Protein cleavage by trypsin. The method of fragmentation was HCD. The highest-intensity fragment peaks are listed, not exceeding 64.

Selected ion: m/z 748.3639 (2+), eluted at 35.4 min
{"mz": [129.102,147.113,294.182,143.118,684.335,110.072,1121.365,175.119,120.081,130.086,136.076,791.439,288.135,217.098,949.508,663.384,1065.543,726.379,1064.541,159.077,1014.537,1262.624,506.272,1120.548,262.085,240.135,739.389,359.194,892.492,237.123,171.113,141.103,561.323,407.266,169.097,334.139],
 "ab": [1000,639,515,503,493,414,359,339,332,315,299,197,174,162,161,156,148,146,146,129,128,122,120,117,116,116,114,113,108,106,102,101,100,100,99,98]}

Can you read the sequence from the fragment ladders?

For the precursor at m/z 748.3639 in charge state 2+, the neutral mass is 1494.713 Da.

y series, C-terminal residue first, counted from water plus a proton (19.018):
y1 147.113: +128.095 = K
y2 294.182: +147.069 = F
y3 407.266: +113.084 = L/I
y5 663.384: +256.118 = a gap consistent with Q + Q
y6 791.439: +128.055 = Q
y7 892.492: +101.053 = T
y8 949.508: +57.016 = G
y9 1064.541: +115.033 = D
Mass difference, last y ion to MH+: 431.18 = a stretch that the mass alone does not identify

Partial sequence: [431.18]DGTQ[256.118]LFK. L stands for leucine or isoleucine, which have the same mass.

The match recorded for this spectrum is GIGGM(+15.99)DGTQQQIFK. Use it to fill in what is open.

GIGGM(+15.99) weighs 431.184, for the gap of 431.18.
QQ weighs 256.117, for the gap of 256.118.
The peptide's calculated mass is 1494.714 Da.

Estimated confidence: very strong
Fragment annotation:
  120.08 imm(F)
  129.10 y(1)-H2O
  130.09 y(1)-NH3
  143.12 a(2)
  147.11 y(1)
  171.11 b(2)
  262.09 GGM(+15.99) internal
  294.18 y(2)
  407.27 y(3)
  663.38 y(5)
  791.44 y(6)
  892.49 y(7)
  949.51 y(8)
  1064.54 y(9)
  1065.54 y(9)+i